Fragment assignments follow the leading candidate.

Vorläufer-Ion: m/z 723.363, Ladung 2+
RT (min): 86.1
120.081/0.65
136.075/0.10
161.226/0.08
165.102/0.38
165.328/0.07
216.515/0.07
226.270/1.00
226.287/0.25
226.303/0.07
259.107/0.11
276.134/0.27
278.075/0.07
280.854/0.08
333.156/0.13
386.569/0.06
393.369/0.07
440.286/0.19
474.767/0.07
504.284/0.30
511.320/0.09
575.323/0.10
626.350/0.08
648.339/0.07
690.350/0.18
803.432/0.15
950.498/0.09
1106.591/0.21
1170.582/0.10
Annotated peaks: 504.284 [y4]; 575.323 [y5]; 690.350 [y6]; 803.432 [y7]; 950.498 [y8]; 1170.582 [y10]; 276.134 [b2]; 333.156 [b3]; 440.286 [y4-CH4SO]; 511.320 [y5-CH4SO]; 626.350 [y6-CH4SO]; 1106.591 [y10-CH4SO]; 259.107 [b2-NH3]; 120.081 [imm. F]; 136.075 [imm. Y]
Leading candidate: FQGYFLDAPLM[Oxidation]K - 99%
Modifications: oxidation on M11 | Elemental formula: C69H100N14O18S | Calculated monoisotopic mass: 1444.7061 Da | Share of listed intensity explained: 54% | Bonds covered: 7 of 11 | Protein: RNA helicase (CHLRE_03g182950v5, A0A2K3DXU4) | Protein positions: 209-220 | Organism: Chlamydomonas reinhardtii | Observed mass: 1444.711 Da | Residues whose order the peaks leave open: F1-Q2, P9-K12

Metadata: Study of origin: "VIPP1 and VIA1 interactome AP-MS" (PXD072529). Species listed for the study: Synechocystis sp. PCC 6803 and Chlamydomonas reinhardtii. Experimental condition: extract: co-immunoprecipitation eluate, in-gel trypsin digest. The peptides come from proteins digested with trypsin. Precursor fragmentation: HCD.